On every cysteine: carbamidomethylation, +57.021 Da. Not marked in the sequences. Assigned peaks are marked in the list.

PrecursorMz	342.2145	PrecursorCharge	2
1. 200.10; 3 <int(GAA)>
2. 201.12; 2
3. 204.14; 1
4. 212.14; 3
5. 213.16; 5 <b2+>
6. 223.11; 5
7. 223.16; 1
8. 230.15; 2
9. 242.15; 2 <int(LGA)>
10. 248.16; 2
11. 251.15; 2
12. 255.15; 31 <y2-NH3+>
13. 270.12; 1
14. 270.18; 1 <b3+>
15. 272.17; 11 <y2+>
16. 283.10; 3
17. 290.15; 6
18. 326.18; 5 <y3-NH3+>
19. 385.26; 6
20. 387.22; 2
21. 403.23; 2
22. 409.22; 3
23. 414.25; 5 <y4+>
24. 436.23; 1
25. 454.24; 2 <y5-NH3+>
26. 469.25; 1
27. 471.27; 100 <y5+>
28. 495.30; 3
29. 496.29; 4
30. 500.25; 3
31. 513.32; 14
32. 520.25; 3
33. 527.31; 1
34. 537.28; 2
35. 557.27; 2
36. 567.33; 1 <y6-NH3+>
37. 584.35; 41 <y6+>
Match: VLGAAPR
Est. probability: 95%
Also possible: none
Molecular formula: C30H54N10O8
Monoisotopic mass: 682.4126 Da
Mass error: +2.7 ppm
Intensity explained: 73%
Backbone bonds with an ion: 4 of 6
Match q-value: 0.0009
Source protein: Arylphorin (LOC113516268, Q24995)
Taxon: Galleria mellonella

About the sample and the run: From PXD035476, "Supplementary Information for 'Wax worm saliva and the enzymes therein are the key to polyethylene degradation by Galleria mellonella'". The sample is from Galleria mellonella. Sample conditions: material: saliva; time: larva; medium: beeswax. Digestion of the proteins employed trypsin. Acquisition instrument: Q Exactive HF.